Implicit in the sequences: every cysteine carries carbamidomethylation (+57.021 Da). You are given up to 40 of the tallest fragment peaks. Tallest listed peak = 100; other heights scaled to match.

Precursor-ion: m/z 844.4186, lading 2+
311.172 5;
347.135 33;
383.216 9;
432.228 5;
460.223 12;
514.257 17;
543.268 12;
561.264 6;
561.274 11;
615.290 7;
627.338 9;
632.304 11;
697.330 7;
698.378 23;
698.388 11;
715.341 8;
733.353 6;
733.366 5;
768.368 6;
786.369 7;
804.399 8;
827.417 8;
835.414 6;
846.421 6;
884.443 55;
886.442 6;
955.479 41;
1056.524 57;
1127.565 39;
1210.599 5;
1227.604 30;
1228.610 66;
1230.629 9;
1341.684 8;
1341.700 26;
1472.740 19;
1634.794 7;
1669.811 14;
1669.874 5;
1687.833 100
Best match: SQMLTATAGEAIMAHR (prob. 99%)
Molecular formula: C69H118N22O23S2 | Calculated mass: 1686.8182 Da | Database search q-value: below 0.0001 | Protein's organism: Chryseobacterium nematophagum | Observed mass: 1686.823 Da | Order not fixed by the main ion series: S1-Q2, A14-R16
Peak annotations: parent (1687.83) | y12 (1228.61) | y10 (1056.52) | y8 (884.44) | y9 (955.48) | y11 (1127.57) | b3 (347.14) | y13 (1341.70) | y6 (698.38) | y14 (1472.74) | y4 (514.26) | b4 (460.22) | b5-H2O (543.27) | b6 (632.30) | b5 (561.27) | y5 (627.34) | y3 (383.22) | y7 (827.42) | b7-H2O (715.34) | b8 (804.40) | b6-NH3 (615.29) | parent-H2O²⁺ (835.41) | b7 (733.35) | y12-H2O (1210.60) | a4 (432.23)

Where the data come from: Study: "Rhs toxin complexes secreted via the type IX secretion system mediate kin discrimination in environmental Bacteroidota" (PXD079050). Species of origin: Chryseobacterium nematophagum. Conditions of this sample: material: culture supernatant (secreted proteins); time: overnight culture; extract: TCA precipitation. Proteolytic enzyme: trypsin. Acquisition was done on timsTOF HT.